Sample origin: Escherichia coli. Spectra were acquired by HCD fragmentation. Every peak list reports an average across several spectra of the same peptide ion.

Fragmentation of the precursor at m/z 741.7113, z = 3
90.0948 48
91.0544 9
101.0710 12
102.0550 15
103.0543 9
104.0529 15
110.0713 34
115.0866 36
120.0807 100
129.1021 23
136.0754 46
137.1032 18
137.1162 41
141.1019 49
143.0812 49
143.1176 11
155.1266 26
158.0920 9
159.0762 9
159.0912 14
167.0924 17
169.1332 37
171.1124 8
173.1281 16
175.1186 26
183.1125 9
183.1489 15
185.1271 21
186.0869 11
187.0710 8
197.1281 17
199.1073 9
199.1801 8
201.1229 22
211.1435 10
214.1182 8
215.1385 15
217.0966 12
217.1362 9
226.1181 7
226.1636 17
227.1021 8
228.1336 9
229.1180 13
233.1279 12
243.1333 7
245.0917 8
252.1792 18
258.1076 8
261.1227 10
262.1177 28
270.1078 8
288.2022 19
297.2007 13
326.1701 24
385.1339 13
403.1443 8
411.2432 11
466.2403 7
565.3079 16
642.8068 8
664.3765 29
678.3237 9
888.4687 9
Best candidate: AAAPAFSEESIR(+10.01)DAAAMINAAK(+8.01)
Match confidence: 90%
Close rivals: none found
Formula: C82[13C]12H153N21[15N]6O32S
Monoisotopic mass: 2222.1120 Da
Explained intensity: 30%
Backbone bonds with an ion: 7 of 21
From protein: Acetolactate synthase isozyme 1 large subunit (ilvB, P08142)
Species: Escherichia coli
Order not shown by the fragments: P4-D13, A14-I18
Matched peaks:
| m/z | ion |
|---|---|
| 102.0550 | immonium E |
| 104.0529 | immonium M |
| 115.0866 | a2+ |
| 120.0807 | immonium F |
| 137.1162 | y1-H2O+ |
| 143.0812 | b2+ |
| 155.1266 | y1+ |
| 214.1182 | b3+ |
| 226.1636 | y2+ |
| 258.1076 | int DAA |
| 297.2007 | y3+ |
| 411.2432 | y4+ |
| 678.3237 | b13++ |